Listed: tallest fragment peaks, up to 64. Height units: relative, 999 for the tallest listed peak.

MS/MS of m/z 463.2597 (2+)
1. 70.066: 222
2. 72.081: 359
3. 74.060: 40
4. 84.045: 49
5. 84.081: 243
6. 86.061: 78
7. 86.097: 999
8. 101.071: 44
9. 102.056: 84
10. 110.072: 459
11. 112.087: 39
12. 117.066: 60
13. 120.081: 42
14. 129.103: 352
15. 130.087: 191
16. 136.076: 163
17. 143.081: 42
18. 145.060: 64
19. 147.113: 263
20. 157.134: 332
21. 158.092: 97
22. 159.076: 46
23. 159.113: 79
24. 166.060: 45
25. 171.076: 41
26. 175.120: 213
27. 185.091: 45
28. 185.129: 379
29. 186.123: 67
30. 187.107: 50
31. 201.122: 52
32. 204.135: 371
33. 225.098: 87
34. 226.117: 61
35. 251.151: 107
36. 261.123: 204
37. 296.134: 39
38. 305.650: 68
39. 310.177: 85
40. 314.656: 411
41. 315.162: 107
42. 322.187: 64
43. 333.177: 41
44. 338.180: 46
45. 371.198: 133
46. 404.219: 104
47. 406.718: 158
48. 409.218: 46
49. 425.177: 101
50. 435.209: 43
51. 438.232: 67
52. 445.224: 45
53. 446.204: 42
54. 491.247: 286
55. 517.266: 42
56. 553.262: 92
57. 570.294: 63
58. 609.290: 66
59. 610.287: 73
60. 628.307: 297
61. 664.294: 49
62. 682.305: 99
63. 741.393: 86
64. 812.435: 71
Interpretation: IAIHSAEGK (confidence 99%)
Modifications: none | Calculated mass: 924.5029 Da | Bond coverage: 8 of 8 | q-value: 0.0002 | From protein: MICOS complex subunit MIC60-1 (immt-1, Q22505) | Organism: Caenorhabditis elegans | Neutral mass: 924.505 Da | Order not shown by the fragments: none
Fragment matches:
147.113: y1
204.135: y2
333.177: y3
404.219: y4
491.247: y5
628.307: y6
314.656: y6^2
741.393: y7
371.198: y7^2
812.435: y8
406.718: y8^2
185.129: b2
129.103: y1-H2O
130.087: y1-NH3
186.123: y2-H2O
187.107: y2-NH3
305.650: y6-H2O^2
157.134: a2
159.076: internal-SA
225.098: internal-HS
251.151: internal-IH
296.134: internal-HSA
322.187: internal-AIH
338.180: internal-IHS
409.218: internal-AIHS
425.177: internal-HSAE
84.045: immonium E-H2O
84.081: immonium K-NH3
86.097: immonium L/I
102.056: immonium E
110.072: immonium H

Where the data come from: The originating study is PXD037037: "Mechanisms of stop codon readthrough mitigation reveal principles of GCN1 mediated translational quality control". Organisms in this study: Caenorhabditis elegans and Homo sapiens. Proteolysis was carried out with trypsin. MS/MS on Q Exactive HF, fragmentation by HCD.